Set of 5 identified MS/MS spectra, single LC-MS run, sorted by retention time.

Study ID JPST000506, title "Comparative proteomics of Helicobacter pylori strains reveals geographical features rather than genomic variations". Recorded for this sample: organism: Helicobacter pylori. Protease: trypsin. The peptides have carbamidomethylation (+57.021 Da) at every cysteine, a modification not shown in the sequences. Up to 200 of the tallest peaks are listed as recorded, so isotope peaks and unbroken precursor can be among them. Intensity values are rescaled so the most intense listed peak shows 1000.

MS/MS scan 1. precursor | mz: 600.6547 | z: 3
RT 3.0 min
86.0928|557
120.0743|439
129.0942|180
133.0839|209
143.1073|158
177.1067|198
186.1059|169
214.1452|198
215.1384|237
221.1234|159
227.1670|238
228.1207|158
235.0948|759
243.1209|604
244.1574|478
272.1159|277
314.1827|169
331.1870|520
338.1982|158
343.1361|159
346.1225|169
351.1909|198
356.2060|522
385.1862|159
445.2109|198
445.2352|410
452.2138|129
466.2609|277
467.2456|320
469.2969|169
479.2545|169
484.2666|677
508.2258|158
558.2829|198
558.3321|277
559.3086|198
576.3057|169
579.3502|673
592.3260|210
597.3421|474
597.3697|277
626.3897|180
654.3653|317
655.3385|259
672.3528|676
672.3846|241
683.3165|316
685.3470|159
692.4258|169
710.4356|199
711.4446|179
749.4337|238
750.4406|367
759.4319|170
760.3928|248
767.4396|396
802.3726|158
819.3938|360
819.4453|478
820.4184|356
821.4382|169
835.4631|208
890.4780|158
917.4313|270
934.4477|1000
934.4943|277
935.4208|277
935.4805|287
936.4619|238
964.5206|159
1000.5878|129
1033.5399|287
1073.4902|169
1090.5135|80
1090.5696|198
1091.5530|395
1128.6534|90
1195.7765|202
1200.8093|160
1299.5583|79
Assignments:
445.2352,y4
558.3321,y5
672.3846,y6
819.4453,y7
934.4477,y8
1033.5399,y9
1090.5696,y10
597.3697,b5
710.4356,b6
1128.6534,b10
654.3653,y6-H2O
655.3385,y6-NH3
917.4313,y8-NH3
466.2609,b4-H2O
467.2456,b4-NH3
579.3502,b5-H2O
692.4258,b6-H2O
750.4406,b7-NH3
964.5206,b9-NH3
711.4446,b6 isotope
Rank 1: QILELIGVDFNLNSPK (prob. 90%)
Precursor error: -22.5 ppm | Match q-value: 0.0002

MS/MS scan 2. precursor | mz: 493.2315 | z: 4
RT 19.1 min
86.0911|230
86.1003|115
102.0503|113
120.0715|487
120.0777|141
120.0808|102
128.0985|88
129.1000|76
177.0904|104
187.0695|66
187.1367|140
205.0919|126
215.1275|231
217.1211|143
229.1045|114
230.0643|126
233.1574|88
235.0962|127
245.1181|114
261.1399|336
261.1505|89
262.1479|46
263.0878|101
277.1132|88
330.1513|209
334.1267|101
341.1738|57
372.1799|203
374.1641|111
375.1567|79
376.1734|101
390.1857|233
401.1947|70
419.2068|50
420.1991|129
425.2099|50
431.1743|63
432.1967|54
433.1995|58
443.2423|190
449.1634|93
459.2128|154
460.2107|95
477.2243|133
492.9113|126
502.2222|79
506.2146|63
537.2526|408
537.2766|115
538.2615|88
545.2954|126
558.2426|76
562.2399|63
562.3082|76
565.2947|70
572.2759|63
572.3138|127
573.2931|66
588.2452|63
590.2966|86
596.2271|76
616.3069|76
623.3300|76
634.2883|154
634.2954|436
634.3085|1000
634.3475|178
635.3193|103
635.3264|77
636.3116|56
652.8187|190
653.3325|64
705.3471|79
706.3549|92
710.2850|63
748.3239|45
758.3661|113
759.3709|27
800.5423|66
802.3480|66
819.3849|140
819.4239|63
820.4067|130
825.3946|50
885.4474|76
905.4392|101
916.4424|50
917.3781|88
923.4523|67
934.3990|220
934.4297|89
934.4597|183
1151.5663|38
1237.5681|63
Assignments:
261.1505,y3
390.1857,y4
537.2766,y5
634.3085,y6
705.3471,y7
819.3849,y8
934.4297,y9
443.2423,b4
923.4523,b8
1151.5663,b10
129.1000,y1-H2O
372.1799,y4-H2O
616.3069,y6-H2O
802.3480,y8-NH3
401.1947,y8-H2O(2+)
917.3781,y9-NH3
572.3138,b5-H2O
758.3661,b7-H2O
905.4392,b8-H2O
374.1641,internal PFE
433.1995,internal GFID
449.1634,internal DFEG
477.2243,internal TIDF
120.0808,Imm-F
759.3709,b7-H2O isotope
Rank 1: LTIDFEGFIDNAPFEGGK (prob. 90%)
Precursor error: -25.4 ppm | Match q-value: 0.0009

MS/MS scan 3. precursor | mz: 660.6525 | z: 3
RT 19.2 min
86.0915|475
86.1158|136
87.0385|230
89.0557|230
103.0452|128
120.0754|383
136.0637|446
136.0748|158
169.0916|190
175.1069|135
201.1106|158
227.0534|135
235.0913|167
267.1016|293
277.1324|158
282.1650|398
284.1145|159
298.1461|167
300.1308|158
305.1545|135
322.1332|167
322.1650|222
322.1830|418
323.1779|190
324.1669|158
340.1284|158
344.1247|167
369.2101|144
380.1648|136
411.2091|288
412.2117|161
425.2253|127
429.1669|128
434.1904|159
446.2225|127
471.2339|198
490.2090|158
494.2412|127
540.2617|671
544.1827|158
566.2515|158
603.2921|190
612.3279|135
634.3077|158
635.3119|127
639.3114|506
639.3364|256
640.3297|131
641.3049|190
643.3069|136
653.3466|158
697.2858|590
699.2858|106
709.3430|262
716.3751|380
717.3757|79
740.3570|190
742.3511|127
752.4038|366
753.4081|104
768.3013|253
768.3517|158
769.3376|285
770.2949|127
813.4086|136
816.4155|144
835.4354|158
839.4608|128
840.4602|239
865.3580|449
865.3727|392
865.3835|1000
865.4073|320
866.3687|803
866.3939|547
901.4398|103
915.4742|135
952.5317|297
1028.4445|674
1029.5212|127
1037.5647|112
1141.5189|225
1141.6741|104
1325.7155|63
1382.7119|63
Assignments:
322.1830,y2
566.2515,y4
697.2858,y5
865.3835,y7
1028.4445,y8
1141.5189,y9
369.2101,b4
839.4608,b8
952.5317,b9
305.1545,y2-NH3
540.2617,internal PAIEE
136.0748,Imm-Y
866.3939,y7 isotope
Rank 1: LSPAIEEVLYPAMEDFR (prob. 90%)
Precursor error: -17.8 ppm | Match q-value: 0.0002

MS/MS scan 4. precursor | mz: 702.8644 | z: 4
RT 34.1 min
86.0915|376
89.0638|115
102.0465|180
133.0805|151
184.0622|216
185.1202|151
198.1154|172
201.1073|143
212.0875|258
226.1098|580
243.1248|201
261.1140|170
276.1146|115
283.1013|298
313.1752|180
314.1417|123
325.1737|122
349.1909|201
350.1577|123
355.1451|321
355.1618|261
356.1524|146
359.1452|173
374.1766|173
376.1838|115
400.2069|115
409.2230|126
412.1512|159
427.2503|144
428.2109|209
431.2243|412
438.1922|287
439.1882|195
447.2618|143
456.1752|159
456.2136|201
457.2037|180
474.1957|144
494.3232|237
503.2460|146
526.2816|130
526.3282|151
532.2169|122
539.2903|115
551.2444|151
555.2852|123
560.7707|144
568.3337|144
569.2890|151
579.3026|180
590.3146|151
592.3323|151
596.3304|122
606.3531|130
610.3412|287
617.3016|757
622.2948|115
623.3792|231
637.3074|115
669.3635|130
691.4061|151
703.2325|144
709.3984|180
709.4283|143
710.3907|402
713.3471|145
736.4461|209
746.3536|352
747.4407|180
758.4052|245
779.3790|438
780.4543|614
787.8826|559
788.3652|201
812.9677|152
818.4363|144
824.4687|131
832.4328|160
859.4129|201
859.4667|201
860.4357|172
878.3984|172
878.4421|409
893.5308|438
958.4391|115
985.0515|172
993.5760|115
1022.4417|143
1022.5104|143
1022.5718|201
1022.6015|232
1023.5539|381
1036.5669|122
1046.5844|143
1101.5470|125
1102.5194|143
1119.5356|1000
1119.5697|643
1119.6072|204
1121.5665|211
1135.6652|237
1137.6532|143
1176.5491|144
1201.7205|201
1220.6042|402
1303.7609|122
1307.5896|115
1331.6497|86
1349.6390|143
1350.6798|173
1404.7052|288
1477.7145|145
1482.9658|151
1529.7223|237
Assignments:
746.3536,y6
1022.5104,y8
1119.5697,y9
1220.6042,y10
1349.6390,y11
1477.7145,y12
787.8826,y13(2+)
709.4283,b7
780.4543,b8
893.5308,b9
1022.6015,b10
1135.6652,b11
503.2460,y8-NH3(2+)
1101.5470,y9-H2O
1102.5194,y9-NH3
1331.6497,y11-H2O
779.3790,y13-NH3(2+)
691.4061,b7-H2O
355.1618,internal PQE
623.3792,internal PLVALE
Rank 1: LAQSPLVALEIVPQETPYLEWQGAR (prob. 99%)
Precursor error: -20.4 ppm | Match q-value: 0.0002

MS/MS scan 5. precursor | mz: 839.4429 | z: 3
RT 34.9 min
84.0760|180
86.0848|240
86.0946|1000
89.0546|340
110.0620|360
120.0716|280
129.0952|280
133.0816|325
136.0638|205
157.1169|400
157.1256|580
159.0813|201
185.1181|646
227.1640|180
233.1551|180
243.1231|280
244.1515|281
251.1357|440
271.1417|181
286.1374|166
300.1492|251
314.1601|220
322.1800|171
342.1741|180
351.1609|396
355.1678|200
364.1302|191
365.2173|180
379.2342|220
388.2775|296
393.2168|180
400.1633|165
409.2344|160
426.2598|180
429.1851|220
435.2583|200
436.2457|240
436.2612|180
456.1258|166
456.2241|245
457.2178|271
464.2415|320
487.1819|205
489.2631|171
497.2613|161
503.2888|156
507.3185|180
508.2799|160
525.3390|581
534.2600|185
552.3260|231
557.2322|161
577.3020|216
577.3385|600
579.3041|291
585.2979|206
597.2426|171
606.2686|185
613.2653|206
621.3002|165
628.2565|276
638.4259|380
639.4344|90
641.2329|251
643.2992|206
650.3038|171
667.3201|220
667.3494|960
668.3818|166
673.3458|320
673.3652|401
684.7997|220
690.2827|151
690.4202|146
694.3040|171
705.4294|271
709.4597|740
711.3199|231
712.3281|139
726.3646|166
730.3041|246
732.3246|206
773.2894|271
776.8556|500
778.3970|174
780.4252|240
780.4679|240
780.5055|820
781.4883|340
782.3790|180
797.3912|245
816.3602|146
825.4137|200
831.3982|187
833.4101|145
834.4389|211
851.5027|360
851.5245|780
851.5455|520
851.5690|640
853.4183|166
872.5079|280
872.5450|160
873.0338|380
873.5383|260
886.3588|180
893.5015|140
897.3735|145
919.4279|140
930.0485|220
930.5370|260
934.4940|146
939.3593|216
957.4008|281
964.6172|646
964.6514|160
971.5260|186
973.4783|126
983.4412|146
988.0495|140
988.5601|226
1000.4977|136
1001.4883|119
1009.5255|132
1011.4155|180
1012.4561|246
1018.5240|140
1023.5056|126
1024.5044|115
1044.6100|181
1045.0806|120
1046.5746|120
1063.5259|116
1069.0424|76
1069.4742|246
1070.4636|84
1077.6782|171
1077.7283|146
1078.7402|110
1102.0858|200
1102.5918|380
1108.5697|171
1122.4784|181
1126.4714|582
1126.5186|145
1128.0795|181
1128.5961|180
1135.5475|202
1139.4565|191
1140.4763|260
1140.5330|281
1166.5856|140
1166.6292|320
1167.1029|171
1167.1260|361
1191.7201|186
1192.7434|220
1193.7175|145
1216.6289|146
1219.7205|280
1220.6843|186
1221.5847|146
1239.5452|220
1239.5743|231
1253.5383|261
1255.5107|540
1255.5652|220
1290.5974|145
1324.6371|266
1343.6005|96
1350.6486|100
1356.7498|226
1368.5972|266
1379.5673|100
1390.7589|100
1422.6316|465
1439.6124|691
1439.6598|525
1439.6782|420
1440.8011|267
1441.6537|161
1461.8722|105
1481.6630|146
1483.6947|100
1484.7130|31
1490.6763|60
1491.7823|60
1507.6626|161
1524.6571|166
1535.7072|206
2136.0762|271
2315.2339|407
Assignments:
525.3390,y4
638.4259,y5
709.4597,y6
780.5055,y7
851.5455,y8
964.6172,y9
1077.7283,y10
1192.7434,y11
872.5450,y16(2+)
930.0485,y17(2+)
1102.0858,y20(2+)
1166.6292,y21(2+)
773.2894,b7
1140.4763,b10
1324.6371,b12
1439.6598,b13
776.8556,b14(2+)
833.4101,b15(2+)
2315.2339,y21-NH3
641.2329,b6-NH3
1122.4784,b10-H2O
1422.6316,b13-NH3
711.3199,b13-H2O(2+)
1535.7072,b14-NH3
552.3260,internal PNRIA
667.3494,internal PNRIAD
86.0946,Imm-L/I
639.4344,y5 isotope
1078.7402,y10 isotope
1102.5918,y20(2+) isotope
1167.1260,y21(2+) isotope
Rank 1: ALEDNDDPNRIADLIAAALHLKK (prob. 99%)
Precursor error: -12.9 ppm | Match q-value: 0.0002